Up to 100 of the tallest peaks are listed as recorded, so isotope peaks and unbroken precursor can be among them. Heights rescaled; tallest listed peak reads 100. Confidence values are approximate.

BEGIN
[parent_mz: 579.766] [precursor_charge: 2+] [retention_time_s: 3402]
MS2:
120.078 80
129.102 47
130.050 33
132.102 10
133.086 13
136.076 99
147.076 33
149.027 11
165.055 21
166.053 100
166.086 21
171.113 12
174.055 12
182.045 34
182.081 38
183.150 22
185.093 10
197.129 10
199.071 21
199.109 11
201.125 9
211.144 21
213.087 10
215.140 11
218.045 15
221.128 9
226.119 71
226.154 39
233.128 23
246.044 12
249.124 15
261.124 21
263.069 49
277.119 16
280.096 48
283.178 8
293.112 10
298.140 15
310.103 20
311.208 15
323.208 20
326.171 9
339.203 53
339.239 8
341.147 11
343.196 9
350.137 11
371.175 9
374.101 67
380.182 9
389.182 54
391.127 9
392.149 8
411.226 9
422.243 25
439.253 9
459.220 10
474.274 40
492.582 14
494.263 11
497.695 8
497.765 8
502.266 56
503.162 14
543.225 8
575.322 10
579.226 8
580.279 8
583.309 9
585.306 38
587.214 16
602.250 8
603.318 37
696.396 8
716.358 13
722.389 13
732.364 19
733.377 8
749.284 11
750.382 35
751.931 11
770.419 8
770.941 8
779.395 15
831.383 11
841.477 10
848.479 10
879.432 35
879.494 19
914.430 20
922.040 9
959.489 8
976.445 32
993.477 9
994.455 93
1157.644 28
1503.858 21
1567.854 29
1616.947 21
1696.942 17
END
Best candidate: YPQITFENM[Oxidation] [98%]
Modifications: oxidation on M9
Molecular formula: C52H75N11O17S
Monoisotopic mass: 1157.5063 Da
Cleavages seen: 7 of 8
Organism: Homo sapiens
Measured neutral mass: 1157.517 Da
Explained peaks: 136.08 -> imm Y, 166.05 -> y1, 233.13 -> a2, 261.12 -> b2, 263.07 -> y2-NH3, 280.10 -> y2, 339.20 -> int(PQI), 343.20 -> int(QIT), 371.18 -> b3-H2O, 389.18 -> b3, 391.13 -> y3-H2O, 474.27 -> a4, 502.27 -> b4, 575.32 -> a5, 585.31 -> b5-H2O, 603.32 -> b5, 716.36 -> int(PQITFE), 722.39 -> a6, 732.36 -> b6-H2O, 750.38 -> b6, 879.43 -> b7, 976.45 -> b8-NH3

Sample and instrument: Taxonomy: Homo sapiens. Experimental condition: strain: C1R.B*35:01; material: B-lymphoblastoid cells; genotype: transfected with HLA-B*35:01; treatment: uninfected; extract: HLA class I peptides immunopurified with W6/32 antibody; fraction: pool 5. No digest: the peptides were measured without adding a protease. Mass spectrometer used: Q Exactive.